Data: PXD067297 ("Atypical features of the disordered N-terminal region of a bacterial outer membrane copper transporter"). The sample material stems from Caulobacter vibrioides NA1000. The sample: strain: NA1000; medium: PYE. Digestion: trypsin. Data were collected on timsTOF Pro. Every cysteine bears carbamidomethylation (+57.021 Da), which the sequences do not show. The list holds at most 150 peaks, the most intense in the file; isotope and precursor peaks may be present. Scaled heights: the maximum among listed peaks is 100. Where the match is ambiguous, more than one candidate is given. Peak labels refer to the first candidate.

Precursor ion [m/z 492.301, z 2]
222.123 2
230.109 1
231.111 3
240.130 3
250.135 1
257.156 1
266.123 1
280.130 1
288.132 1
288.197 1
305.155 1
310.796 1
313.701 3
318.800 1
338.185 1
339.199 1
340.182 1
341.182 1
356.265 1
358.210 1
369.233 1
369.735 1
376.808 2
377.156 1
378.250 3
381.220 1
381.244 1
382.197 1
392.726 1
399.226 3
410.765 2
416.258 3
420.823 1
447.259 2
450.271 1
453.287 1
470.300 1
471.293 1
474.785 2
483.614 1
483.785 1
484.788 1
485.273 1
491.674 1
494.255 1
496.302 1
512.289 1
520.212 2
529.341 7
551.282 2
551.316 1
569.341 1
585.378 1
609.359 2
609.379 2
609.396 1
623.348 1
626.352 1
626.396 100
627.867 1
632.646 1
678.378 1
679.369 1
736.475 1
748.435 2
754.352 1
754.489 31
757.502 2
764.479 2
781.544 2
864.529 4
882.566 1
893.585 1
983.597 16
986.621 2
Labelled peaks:
mz,ion
288.197,y2
416.258,y3
529.341,y4
626.396,y5
313.701,y5++
754.489,y6
230.109,b2
358.210,b3
369.233,y6-NH3++
551.316,b5-NH3
679.369,b6-NH3
483.785,precursor-NH3++
983.597,precursor
339.199,int(PIQ)
Peptide: TQKPIQLR, confident
PTMs: none
Molecular formula: C43H78N14O12
Intensity explained: 68%
Protein: Glutamate synthase [NADPH] large chain (gltB, A0A0H3CDU5)
Protein's organism: Caulobacter vibrioides
Neutral mass: 982.587 Da
Residues the ladder does not order: T1-Q2, L7-R8